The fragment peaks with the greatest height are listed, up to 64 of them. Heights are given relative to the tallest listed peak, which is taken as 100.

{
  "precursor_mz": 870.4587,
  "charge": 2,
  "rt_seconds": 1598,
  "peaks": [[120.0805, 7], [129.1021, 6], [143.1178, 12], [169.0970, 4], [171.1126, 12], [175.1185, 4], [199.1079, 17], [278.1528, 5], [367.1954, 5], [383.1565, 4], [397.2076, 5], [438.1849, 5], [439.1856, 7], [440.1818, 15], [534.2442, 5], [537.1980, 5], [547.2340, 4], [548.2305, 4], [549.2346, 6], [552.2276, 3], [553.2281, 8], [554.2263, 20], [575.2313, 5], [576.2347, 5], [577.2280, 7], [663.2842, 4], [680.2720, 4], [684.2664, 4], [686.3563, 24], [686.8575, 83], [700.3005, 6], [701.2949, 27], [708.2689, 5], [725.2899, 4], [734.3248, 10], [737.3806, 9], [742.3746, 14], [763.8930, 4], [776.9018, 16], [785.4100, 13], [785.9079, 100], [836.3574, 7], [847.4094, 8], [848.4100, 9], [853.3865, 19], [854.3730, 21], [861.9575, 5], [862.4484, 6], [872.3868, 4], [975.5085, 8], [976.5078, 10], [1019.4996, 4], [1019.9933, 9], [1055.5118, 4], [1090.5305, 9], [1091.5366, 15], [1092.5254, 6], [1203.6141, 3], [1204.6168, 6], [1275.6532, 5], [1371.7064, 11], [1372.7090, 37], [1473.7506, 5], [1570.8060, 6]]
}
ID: GIPTPAIDKLAEQGC[+71.0371]R
Confidence in the match: moderate
Fragment ions: y1 175.1185, y4 534.2442, y5 663.2842, y6 734.3248, y7 847.4094, y8 975.5085, y9 1090.5305, y10 1203.6141, y12 1371.7064, y12++ 686.3563, y14++ 785.4100, b2 171.1126, a2 143.1178

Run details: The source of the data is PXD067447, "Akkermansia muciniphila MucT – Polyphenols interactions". The analysed material came from Akkermansia muciniphila ATCC BAA-835. Cell pellets lysed by sonication in Tris buffer, proteins reduced, alkylated and trypsin digested; peptides analysed by nanoLC-MS/MS on an nLC1000 with an Orbitrap Exploris 480. The sample: strain: MucT (ATCC BAA-835); material: cells; medium: basal medium; treatment: vehicle control; time: 12 h. Proteolytic enzyme: trypsin. Precursors were fragmented using HCD; instrument: Orbitrap Exploris 480.